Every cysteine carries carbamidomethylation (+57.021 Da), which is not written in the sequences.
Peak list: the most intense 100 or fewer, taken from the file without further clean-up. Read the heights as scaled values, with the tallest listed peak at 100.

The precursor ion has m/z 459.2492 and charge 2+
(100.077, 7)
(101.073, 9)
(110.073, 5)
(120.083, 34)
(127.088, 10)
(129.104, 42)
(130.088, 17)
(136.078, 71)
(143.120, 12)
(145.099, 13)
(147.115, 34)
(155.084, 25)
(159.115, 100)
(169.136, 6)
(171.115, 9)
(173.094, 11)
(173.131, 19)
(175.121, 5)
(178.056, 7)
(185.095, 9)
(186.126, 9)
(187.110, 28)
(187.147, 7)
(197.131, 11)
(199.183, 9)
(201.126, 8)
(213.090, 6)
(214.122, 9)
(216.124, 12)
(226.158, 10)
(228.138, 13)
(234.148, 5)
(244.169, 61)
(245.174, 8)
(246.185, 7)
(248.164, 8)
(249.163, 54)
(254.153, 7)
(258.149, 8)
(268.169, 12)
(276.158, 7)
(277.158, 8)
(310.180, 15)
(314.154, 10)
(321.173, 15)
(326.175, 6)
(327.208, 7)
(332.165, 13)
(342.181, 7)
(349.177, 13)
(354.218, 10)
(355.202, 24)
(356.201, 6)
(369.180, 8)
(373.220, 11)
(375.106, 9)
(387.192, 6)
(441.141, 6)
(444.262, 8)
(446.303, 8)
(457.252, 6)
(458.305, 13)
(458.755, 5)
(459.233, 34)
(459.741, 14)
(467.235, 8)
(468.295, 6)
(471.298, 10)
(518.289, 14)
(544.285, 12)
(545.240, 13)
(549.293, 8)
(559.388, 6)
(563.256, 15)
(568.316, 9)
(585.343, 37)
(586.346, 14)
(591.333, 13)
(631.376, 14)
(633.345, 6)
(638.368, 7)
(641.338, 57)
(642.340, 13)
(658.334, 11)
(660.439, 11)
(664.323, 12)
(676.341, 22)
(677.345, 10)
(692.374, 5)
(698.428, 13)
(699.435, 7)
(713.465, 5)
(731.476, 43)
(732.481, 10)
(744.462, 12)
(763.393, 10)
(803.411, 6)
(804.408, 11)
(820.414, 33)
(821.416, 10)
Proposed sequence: IYPSFYK (prob. 99%)
Mods: none; Calculated mass: 916.4695 Da; Share of listed intensity explained: 28%; Bond coverage: 6 of 6; Precursor neutral mass: 916.484 Da
Annotation: 120.083 imm F, 129.104 y1-H2O, 130.088 y1-NH3, 136.078 imm Y, 147.115 y1, 249.163 a2, 277.158 b2, 310.180 y2, 314.154 internal-PSF-H2O, 321.173 y5++, 332.165 internal-PSF, 457.252 y3, 544.285 y4, 641.338 y5, 642.340 y5 M+1, 804.408 y6
Further peaks fit a co-eluting peptide: KSMESLLNVQPK, charge 3, m/z 458.59; its peaks: 244.169 y2, 471.298 y4, 563.256 b5, 585.343 y5, 676.341 b6, 698.428 y6

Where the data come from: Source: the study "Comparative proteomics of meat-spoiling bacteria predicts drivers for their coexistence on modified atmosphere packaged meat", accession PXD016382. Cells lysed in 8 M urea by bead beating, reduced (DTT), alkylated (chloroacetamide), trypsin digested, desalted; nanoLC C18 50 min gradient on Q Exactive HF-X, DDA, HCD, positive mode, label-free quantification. The sample: material: bacterial cells; medium: meat simulation medium; time: exponential growth phase. The protease used was trypsin. The spectra come from Q Exactive HF-X, and fragmentation was by HCD.